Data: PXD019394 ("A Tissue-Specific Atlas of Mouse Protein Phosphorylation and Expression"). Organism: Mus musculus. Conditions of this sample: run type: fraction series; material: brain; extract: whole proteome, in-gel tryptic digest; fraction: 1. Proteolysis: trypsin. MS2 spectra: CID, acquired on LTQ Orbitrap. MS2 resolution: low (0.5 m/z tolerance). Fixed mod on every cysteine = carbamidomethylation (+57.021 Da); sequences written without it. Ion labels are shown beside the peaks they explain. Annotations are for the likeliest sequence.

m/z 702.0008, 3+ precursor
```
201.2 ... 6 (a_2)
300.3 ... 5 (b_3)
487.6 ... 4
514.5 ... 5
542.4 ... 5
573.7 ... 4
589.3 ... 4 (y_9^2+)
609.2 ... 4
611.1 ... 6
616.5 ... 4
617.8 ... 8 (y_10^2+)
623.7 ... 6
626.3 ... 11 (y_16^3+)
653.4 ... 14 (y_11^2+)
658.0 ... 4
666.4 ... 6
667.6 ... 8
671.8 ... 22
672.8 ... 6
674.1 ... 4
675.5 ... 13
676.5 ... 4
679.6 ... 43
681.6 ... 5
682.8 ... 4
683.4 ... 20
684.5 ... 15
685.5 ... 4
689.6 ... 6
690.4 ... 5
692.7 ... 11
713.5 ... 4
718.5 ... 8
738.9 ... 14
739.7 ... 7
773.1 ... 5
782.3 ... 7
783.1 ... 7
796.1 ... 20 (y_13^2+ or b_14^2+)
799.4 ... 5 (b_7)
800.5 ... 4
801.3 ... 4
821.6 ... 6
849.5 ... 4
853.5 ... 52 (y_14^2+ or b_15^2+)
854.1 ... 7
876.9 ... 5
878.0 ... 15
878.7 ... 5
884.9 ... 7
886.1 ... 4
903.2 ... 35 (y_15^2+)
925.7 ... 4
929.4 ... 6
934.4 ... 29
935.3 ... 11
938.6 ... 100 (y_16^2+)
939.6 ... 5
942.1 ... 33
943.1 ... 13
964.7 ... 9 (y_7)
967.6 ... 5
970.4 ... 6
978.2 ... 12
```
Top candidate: DIAVDWVAGNVYWTDHSR
Confidence: confident
Modifications: none
Monoisotopic mass: 2102.9810 Da
Precursor mass error: -0.2 ppm
Cleavages seen: 6 of 17
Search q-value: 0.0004
Source protein: Low-density lipoprotein receptor-related protein 1B (Lrp1b, Q9JI18)
Residues: 3973-3990
Precursor neutral mass: 2102.981 Da
Residues the ladder does not order: D1-I2, V4-V7, N10-V11, Y12-R18